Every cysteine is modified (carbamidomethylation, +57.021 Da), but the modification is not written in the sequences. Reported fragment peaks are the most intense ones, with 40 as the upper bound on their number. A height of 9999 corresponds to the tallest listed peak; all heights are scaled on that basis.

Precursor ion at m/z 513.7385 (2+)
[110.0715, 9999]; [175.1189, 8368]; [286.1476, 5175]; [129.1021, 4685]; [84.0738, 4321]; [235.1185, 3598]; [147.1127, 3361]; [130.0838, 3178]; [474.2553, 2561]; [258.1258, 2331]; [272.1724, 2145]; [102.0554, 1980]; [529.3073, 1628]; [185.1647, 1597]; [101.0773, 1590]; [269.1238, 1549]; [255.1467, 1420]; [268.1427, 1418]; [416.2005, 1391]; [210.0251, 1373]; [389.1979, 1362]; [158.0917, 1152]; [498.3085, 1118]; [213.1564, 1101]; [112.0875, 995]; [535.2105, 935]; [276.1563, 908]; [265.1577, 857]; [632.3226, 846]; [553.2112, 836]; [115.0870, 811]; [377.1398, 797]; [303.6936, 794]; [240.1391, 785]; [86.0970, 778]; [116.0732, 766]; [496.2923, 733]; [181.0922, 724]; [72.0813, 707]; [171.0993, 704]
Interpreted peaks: 147.1127 y1+, 276.1563 y2+, 474.2553 y4+, 632.3226 y6+, 235.1185 b2+, 129.1021 y1-H2O+, 130.0838 y1-NH3+, 377.1398 b3-H2O+, 535.2105 b5-H2O+, 102.0554 immonium E, 110.0715 immonium H
Suggested sequence: HPCSAPTEK (0.99)
Mods: only the fixed ones | Molecular formula: C42H67N13O15S | Precursor mass error: +2.4 ppm | Bonds covered: 5 of 8 | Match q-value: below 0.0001 | Protein match: Retinal-specific phospholipid-transporting ATPase ABCA4 (Abca4, O35600) | Precursor neutral mass: 1025.462 Da | Stretches of unproven order: H1-P2, S4-A5, P6-T7

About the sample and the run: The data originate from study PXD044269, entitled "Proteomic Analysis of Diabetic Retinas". The sample analysed here came from Mus musculus. Sample details: strain: C57BL/6J; material: retina; extract: global proteome (no glycan enrichment). Proteolysis: trypsin. Recorded on LTQ Orbitrap Velos.